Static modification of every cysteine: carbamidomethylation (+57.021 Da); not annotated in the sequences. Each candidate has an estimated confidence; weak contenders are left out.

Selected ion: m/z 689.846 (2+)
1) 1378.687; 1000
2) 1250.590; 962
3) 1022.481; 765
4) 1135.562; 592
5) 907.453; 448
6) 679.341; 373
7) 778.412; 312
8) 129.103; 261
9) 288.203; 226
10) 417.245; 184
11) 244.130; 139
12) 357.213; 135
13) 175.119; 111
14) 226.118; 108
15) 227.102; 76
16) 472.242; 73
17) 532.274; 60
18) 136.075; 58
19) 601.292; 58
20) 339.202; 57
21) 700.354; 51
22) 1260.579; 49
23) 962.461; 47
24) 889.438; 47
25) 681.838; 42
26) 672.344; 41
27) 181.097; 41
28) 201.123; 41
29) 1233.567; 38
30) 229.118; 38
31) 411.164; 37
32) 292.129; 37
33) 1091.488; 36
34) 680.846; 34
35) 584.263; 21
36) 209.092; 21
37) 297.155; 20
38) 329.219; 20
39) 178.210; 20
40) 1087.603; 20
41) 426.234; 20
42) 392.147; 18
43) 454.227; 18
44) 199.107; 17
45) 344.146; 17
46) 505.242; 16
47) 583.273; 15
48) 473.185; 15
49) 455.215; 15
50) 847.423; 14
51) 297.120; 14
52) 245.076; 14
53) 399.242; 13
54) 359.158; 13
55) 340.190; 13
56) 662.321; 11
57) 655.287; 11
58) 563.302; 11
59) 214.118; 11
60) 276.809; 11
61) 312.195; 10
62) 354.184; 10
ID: KDIDEVFDEIR [almost certain, 99%]
Molecular formula: C60H95N15O22; Calculated mass: 1377.6776 Da; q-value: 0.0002; From protein: Leucine-rich PPR motif-containing protein, mitochondrial (LOC113497831, A0A7E5VYJ3); Position in protein: 79-89; Protein's organism: Trichoplusia ni; Observed mass: 1377.677 Da; Order not fixed by the main ion series: none
Peak annotations:
| m/z | ion |
|---|---|
| 175.119 | y1 |
| 201.123 | internal DI-CO |
| 226.118 | b2-H2O |
| 227.102 | b2-NH3 |
| 229.118 | internal DI |
| 244.130 | b2 |
| 245.076 | internal DE |
| 288.203 | y2 |
| 329.219 | a3 |
| 339.202 | b3-H2O |
| 340.190 | b3-NH3 |
| 344.146 | internal DID |
| 357.213 | b3 |
| 392.147 | internal FDE |
| 399.242 | y3-H2O |
| 417.245 | y3 |
| 454.227 | y7++ |
| 455.215 | b4-NH3 |
| 472.242 | b4 |
| 473.185 | internal DIDE |
| 532.274 | y4 |
| 583.273 | b5-H2O |
| 584.263 | b5-NH3 |
| 601.292 | b5 |
| 662.321 | y5-NH3 |
| 679.341 | y5 |
| 680.846 | precursor-H2O++ |
| 700.354 | b6 |
| 778.412 | y6 |
| 847.423 | b7 |
| 889.438 | y7-H2O |
| 907.453 | y7 |
| 962.461 | b8 |
| 1022.481 | y8 |
| 1091.488 | b9 |
| 1135.562 | y9 |
| 1233.567 | y10-NH3 |
| 1250.590 | y10 |
| 1378.687 | precursor |

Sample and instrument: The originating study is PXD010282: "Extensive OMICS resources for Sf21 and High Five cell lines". Organisms in this study: Spodoptera frugiperda and Trichoplusia ni. Sample details: strain: High Five; material: cells; extract: tryptic peptides, high pH reversed-phase prefractionated; method: MaxQuant Andromeda peak list, HCD FTMS. Enzymatic digestion was performed using trypsin. The peak lists were processed by MaxQuant, which moves fragments of known charge to their 1+ m/z.